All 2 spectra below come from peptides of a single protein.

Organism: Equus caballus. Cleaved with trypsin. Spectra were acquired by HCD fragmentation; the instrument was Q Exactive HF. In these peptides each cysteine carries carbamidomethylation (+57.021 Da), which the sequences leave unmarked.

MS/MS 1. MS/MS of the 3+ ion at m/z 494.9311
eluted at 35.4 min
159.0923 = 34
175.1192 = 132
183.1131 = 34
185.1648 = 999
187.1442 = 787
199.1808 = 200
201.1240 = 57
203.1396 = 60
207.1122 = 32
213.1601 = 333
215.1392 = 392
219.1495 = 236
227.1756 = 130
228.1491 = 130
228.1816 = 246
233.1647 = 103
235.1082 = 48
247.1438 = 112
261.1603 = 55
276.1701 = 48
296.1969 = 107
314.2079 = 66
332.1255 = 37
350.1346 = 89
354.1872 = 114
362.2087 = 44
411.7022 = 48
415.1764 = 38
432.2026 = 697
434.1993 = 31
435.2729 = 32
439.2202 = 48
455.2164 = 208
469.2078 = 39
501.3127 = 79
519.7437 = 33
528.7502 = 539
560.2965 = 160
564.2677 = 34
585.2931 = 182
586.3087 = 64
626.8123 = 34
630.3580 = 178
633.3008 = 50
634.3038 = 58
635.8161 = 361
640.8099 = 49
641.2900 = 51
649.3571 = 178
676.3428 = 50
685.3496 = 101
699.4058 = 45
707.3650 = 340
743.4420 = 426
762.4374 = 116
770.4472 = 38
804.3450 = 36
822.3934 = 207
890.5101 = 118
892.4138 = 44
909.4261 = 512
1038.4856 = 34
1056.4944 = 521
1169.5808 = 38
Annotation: y1 175.1192; int(VT-H2O) 183.1131; a2 185.1648; int(TL-CO) 187.1442; int(VT) 201.1240; int(FS-CO) 207.1122; b2 213.1601; int(TL) 215.1392; int(LF-CO) 233.1647; int(FS) 235.1082; int(LF) 261.1603; int(FK) 276.1701; b3-H2O 296.1969; b3 314.2079; int(FSD-H2O) 332.1255; int(FSD) 350.1346; y5^2 354.1872; int(TLF) 362.2087; y6^2 411.7022; y3-NH3 415.1764; y3 432.2026; y7^2 455.2164; y8-H2O^2 519.7437; y8^2 528.7502; y4 560.2965; y9^2 585.2931; y10-H2O^2 626.8123; y10^2 635.8161; y11-H2O^2 676.3428; y11^2 685.3496; y5 707.3650; y6 822.3934; y7 909.4261; y8-H2O 1038.4856; y8 1056.4944; y9 1169.5808
Interpretation: IVTLFSDFKPCR
How sure: 0.99
Looks chimeric with: VFLENVIR/2 at m/z 495.29, with b2 247.1438; y4 501.3127; y5 630.3580; y6 743.4420; y7 890.5101

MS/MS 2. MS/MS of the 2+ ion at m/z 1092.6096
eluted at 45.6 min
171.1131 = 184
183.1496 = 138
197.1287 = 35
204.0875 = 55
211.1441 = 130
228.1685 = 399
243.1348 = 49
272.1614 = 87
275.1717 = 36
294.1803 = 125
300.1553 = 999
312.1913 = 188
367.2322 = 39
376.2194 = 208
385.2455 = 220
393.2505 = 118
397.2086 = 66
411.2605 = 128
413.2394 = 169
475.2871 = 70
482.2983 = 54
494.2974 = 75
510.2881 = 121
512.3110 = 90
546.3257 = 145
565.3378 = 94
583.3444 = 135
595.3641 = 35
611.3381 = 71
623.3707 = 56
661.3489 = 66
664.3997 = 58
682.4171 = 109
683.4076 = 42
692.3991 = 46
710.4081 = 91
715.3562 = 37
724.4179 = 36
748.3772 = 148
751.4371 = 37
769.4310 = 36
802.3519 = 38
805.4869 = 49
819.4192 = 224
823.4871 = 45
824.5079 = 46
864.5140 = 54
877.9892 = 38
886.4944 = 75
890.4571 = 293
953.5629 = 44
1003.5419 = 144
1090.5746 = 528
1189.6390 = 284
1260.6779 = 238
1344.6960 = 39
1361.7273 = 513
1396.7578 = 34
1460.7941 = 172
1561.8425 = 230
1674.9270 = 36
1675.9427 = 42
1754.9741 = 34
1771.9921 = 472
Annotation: b2 171.1131; int(IP-CO) 183.1496; int(IP) 211.1441; int(EI) 243.1348; a3 272.1614; y2 275.1717; int(PIT-H2O) 294.1803; b3 300.1553; int(PIT) 312.1913; y3 376.2194; a4 385.2455; int(GEIP) 397.2086; int(PITV) 411.2605; b4 413.2394; y4 475.2871; a5 482.2983; b5 510.2881; int(PITVT) 512.3110; y5 546.3257; int(PITVTA) 583.3444; b6 623.3707; y6 661.3489; b7 724.4179; y7 748.3772; b8-H2O 805.4869; y8 819.4192; b8 823.4871; y18^2 886.4944; y9 890.4571; y10 1003.5419; y11 1090.5746; y12 1189.6390; y13 1260.6779; y14-NH3 1344.6960; y14 1361.7273; y15 1460.7941; y16 1561.8425; y17 1674.9270; y17 13C 1675.9427; y18 1771.9921
Interpretation: LGEIPITVTAVSLAASDAVTQK
How sure: 0.99

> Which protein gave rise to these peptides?
CD109 antigen (CD109, A0A3Q2H3X2).